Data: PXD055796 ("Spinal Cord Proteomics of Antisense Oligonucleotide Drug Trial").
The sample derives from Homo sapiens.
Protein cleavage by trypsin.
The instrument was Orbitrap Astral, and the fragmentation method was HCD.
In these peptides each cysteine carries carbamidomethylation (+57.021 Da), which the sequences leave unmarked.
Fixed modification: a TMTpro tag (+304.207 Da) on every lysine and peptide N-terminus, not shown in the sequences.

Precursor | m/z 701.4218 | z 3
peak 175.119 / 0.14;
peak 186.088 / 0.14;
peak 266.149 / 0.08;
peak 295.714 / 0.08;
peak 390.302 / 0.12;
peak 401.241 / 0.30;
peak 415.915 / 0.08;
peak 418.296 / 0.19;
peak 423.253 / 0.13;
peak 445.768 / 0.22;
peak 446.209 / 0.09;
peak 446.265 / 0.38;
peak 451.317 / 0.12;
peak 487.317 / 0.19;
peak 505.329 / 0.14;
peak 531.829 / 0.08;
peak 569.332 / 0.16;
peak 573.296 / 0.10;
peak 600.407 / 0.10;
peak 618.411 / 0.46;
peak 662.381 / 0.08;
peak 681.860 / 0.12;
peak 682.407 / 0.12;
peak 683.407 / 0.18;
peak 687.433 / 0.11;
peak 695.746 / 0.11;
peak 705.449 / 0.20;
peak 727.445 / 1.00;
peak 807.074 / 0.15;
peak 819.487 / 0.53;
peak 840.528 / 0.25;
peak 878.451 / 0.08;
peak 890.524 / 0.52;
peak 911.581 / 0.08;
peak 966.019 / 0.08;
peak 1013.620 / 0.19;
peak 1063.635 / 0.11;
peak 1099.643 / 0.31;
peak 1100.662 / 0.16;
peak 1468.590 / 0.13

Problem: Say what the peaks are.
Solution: 175.119: y1+ +R, 727.445: y6+, 840.528: y7+ +L, 1099.643: y10+ +STA, 418.296: b1+ +L, 505.329: b2+ +S, 618.411: b3+ +L, 705.449: b4+ +S, 819.487: b5+ +N, 890.524: b6+ +A, 487.317: b2-H2O+, 600.407: b3-H2O+, 687.433: b4-H2O+, 390.302: a1+, 695.746: precursor-NH3+++, 186.088: internal-NA

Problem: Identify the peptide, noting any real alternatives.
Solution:
- LSLSNAISTALPLTQLR - confident

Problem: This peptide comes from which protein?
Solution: Cytoplasmic dynein 1 heavy chain 1 (DYNC1H1, Q14204), residues 4575 to 4591.

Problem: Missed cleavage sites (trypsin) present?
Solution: Zero missed sites.

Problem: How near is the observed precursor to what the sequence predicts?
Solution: With a calculated m/z of 701.4217, the error comes to +0.2 ppm.